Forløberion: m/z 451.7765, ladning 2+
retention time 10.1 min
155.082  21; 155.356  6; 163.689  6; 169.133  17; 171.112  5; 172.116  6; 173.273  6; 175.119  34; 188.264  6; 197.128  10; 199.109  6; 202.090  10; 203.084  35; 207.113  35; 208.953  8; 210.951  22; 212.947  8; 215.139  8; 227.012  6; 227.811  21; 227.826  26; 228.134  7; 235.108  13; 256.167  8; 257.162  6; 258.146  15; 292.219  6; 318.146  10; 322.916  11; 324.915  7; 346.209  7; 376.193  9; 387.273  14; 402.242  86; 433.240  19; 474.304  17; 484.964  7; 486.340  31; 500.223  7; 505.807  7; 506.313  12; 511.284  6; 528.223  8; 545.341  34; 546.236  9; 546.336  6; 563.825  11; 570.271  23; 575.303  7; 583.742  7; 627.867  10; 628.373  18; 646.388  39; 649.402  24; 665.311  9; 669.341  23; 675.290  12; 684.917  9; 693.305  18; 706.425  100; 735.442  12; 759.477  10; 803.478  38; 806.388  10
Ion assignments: 169.13 [a2], 175.12 [y1], 197.13 [b2], 257.16 [y2-NH3], 318.15 [int PGY], 387.27 [y3], 402.24 [y7^2+], 486.34 [y4], 649.40 [y5], 706.43 [y6], 803.48 [y7]
ID: VPGYVLVR [99%]
Modifications: none
Molecular formula: C43H71N11O10
Calculated monoisotopic mass: 901.5385 Da
Bond coverage: 6 of 7
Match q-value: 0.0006

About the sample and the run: Enzyme used for proteolysis: trypsin. MS used: Orbitrap Exploris 240.